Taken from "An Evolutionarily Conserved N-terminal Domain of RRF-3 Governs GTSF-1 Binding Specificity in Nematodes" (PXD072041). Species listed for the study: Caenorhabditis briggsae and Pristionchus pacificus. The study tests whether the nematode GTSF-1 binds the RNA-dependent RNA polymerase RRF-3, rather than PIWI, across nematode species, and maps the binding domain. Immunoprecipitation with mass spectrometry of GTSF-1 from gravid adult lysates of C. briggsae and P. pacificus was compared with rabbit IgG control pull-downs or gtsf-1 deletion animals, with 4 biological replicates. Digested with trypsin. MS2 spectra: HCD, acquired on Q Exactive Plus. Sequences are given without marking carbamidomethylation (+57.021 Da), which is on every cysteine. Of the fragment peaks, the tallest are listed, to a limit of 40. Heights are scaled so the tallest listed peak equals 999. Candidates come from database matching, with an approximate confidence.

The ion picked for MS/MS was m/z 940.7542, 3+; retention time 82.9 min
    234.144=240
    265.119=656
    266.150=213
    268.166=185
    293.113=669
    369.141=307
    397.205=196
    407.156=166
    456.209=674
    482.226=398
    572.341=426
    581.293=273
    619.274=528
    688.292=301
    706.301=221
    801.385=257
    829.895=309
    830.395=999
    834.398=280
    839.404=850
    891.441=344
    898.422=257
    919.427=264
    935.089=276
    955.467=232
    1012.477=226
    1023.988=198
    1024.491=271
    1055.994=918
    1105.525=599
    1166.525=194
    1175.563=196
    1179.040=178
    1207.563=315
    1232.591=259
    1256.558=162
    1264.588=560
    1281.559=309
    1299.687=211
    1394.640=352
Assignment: YENGM(ox)VSDIEFDREDLPWSM(ox)NIK (prob. 0.90)
Calculated monoisotopic mass: 2819.2418 Da | Precursor mass error: -0.4 ppm | Share of listed intensity explained: 42% | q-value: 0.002 | Order not fixed by the main ion series: Y1-E2, D8-I9, E10-L16, P17-K23
Interpreted peaks:
| m/z | ion |
|---|---|
| 1055.994 | y17 2+ |
| 293.113 | b2 |
| 265.119 | a2 |
| 1105.525 | y18 2+ |
| 1264.588 | y21 2+ |
| 891.441 | y7 |
| 1207.563 | y20 2+ |
| 935.089 | precursor-NH3 3+ |
| 1024.491 | y17-CH4SO 2+ isotope |
| 919.427 | precursor-CH4SO 3+ |
| 898.422 | y14 2+ |
| 1012.477 | y16 2+ |
| 1023.988 | y17-CH4SO 2+ |
| 1175.563 | y20-CH4SO 2+ |
| 1179.040 | y19 2+ |
| 407.156 | b3 |